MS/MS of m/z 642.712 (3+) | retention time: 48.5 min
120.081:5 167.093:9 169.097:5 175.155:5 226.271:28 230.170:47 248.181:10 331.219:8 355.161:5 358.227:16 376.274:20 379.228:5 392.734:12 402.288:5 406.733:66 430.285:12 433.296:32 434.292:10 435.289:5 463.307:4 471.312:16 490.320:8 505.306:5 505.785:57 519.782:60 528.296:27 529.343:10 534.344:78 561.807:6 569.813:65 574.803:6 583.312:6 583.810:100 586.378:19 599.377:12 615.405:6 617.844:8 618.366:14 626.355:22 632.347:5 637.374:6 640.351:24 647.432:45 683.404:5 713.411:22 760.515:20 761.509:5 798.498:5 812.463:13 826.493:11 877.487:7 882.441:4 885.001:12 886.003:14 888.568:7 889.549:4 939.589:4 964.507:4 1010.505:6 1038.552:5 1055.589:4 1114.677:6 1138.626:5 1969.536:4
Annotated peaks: 120.08 is immonium F, 230.17 is tag ion, 355.16 is internal PEQ, 358.23 is b1+, 376.27 is y1+, 406.73 is b4++, 433.30 is y2+, 471.31 is b2+, 519.78 is b6++, 534.34 is y3+, 574.80 is b7-H2O++, 583.81 is b7++, 640.35 is b8++, 647.43 is y4+, 760.52 is y5+, 812.46 is b4+, 888.57 is y6+, 1038.55 is b6+
Best hit: (tmt)-QLFH(cam)PEQLITGK(tmt)
P(correct): 50%
Other contenders: (tmt)-QIFH(cam)PEQLITGK(tmt) [20%]; something unlisted [30%]
The sequence fits with Ile and with Leu.
Neutral mass: 1925.114 Da

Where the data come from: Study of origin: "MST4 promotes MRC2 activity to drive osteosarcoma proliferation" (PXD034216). This sample is of Homo sapiens origin. Conditions of this sample: strain: SaOS-2; material: osteosarcoma cells; tmt mix: MST4 overexpression and empty vector control, three replicates each. Proteins were subjected to digestion with trypsin. Spectra from Orbitrap Fusion, fragmentation method HCD.